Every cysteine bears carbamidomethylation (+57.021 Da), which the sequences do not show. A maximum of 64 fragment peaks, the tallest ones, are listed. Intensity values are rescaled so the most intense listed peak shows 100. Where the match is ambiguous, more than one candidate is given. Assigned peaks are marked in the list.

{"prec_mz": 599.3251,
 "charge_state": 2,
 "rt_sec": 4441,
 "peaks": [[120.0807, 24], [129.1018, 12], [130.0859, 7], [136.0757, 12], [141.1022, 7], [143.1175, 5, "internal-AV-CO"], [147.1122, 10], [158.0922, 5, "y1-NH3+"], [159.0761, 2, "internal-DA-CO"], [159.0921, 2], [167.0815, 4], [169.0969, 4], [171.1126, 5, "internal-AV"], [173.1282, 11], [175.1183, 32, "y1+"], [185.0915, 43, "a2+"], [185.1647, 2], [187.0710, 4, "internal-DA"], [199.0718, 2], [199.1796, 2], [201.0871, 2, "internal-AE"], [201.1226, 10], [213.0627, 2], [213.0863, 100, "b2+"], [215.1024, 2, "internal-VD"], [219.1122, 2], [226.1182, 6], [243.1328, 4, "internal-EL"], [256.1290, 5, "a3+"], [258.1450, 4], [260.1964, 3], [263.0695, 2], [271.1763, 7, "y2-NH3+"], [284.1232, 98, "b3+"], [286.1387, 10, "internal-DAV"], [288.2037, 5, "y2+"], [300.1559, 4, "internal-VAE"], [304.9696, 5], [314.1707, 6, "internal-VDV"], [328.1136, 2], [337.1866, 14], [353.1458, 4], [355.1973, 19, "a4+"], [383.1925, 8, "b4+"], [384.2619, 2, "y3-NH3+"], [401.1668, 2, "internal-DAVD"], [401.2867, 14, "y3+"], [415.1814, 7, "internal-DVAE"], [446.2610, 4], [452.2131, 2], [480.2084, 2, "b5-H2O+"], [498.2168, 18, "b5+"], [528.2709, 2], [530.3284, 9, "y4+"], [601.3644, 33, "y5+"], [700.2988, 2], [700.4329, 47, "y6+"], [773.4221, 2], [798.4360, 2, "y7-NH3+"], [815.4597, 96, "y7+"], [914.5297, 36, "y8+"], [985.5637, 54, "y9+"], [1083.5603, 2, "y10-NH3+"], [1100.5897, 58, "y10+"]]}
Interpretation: PDAVDVAELLR, almost certain, 99%
Mods: none | Formula: C52H88N14O18 | Calculated monoisotopic mass: 1196.6401 Da | Precursor mass error: -3.7 ppm | Intensity explained: 82% | Cleavages seen: 10 of 10 | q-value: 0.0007 | Protein match: Malonyl-CoA-acyl carrier protein transacylase, mitochondrial (Mcat, Q8R3F5)

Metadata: Species: Mus musculus. The digest was prepared with trypsin. Data were collected with HCD fragmentation on Q Exactive HF.